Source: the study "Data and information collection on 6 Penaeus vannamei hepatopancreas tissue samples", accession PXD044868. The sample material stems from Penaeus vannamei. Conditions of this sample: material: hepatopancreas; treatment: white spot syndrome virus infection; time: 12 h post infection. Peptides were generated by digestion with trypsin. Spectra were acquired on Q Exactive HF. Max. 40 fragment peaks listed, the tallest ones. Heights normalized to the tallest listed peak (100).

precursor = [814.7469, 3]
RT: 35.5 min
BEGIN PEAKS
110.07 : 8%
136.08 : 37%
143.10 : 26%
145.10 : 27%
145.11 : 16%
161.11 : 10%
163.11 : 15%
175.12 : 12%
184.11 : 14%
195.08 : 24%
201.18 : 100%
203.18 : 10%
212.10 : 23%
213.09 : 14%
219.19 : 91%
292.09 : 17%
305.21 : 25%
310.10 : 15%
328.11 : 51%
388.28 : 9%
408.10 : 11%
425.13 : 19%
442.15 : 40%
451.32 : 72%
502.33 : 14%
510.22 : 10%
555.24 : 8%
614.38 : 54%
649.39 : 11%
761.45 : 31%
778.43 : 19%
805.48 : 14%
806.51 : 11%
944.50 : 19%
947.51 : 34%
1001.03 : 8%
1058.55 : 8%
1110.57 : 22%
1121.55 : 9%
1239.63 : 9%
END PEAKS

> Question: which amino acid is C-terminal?
K (lysine).

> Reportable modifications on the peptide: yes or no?
Yes, list an iTRAQ 8-plex tag on K7 and an iTRAQ 8-plex tag on K15.

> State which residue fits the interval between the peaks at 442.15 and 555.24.
A difference of 113.09 is observed; it matches leucine or isoleucine (L/I), residue mass 113.08.

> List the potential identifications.
NPDDISK(+304.21)EEYGEFYK(+304.21) (confident)

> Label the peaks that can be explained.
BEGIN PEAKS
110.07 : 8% unassigned
136.08 : 37% imm(Y)
143.10 : 26% unassigned
145.10 : 27% unassigned
145.11 : 16% unassigned
161.11 : 10% unassigned
163.11 : 15% unassigned
175.12 : 12% unassigned
184.11 : 14% a2
195.08 : 24% b2-NH3
201.18 : 100% unassigned
203.18 : 10% unassigned
212.10 : 23% b2
213.09 : 14% PD internal
219.19 : 91% unassigned
292.09 : 17% unassigned
305.21 : 25% unassigned
310.10 : 15% b3-NH3
328.11 : 51% PDD internal
388.28 : 9% unassigned
408.10 : 11% unassigned
425.13 : 19% b4-NH3
442.15 : 40% b4
451.32 : 72% y1
502.33 : 14% unassigned
510.22 : 10% unassigned
555.24 : 8% b5
614.38 : 54% y2
649.39 : 11% unassigned
761.45 : 31% y3
778.43 : 19% SK(+304.21)EE internal
805.48 : 14% unassigned
806.51 : 11% unassigned
944.50 : 19% y10++
947.51 : 34% y5
1001.03 : 8% y11++
1058.55 : 8% y12++
1110.57 : 22% y6
1121.55 : 9% unassigned
1239.63 : 9% y7
END PEAKS

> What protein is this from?
Heat shock protein 83 (HSP90, E7D207), residues 288 to 302 (other genes whose proteins hold it: 1).

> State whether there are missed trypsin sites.
The peptide has 1, after K7.

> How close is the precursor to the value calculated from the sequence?
The error is -1.0 ppm relative to the theoretical m/z of 814.7477.